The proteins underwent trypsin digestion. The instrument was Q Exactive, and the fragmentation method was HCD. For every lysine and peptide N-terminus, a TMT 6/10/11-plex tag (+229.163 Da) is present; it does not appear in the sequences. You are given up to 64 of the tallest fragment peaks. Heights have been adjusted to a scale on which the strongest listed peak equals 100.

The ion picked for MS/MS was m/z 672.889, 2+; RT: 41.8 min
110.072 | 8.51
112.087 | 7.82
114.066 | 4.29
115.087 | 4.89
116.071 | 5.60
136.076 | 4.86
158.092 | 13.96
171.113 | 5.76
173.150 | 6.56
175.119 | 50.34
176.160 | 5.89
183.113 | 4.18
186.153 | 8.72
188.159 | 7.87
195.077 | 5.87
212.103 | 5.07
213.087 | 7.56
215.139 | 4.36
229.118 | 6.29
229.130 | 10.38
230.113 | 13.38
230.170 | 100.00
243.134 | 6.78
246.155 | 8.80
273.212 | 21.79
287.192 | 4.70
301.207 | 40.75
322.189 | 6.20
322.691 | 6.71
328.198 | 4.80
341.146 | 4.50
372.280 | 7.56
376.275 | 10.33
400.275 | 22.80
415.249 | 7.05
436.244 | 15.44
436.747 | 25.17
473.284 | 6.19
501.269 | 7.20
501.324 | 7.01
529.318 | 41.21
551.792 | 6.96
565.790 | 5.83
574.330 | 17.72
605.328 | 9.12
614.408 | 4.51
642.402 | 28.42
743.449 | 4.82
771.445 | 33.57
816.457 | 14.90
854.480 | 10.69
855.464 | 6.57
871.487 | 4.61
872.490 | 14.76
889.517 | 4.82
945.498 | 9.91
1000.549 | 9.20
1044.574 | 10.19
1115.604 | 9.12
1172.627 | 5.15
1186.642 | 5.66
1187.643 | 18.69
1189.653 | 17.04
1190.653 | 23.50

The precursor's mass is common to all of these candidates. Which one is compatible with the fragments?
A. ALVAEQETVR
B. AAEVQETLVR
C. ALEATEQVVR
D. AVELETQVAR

Answer: D, AVELETQVAR. b and y ions that find a matching peak: 3 for A, 3 for B, 4 for C and 14 for D.

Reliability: 99%
Peaks accounted for: imm. R-NH3 at 112.087, y1-NH3 at 158.092, int(VA) at 171.113, y1 at 175.119, int(TQ-H2O) at 212.103, int(EL-CO) at 215.139, int(VE) at 229.118, y2-NH3 at 229.130, int(TQ) at 230.113, tag ion at 230.170, int(EL) at 243.134, y2 at 246.155, a1 at 273.212, b1 at 301.207, y3-NH3 at 328.198, a2 at 372.280, b2 at 400.275, y4 at 473.284, a3 at 501.324, b3 at 529.318, y5 at 574.330, a4 at 614.408, b4 at 642.402, a5 at 743.449, b5 at 771.445, y7 at 816.457, b6-H2O at 854.480, b6 at 872.490, y8 at 945.498, b7 at 1000.549, y9 at 1044.574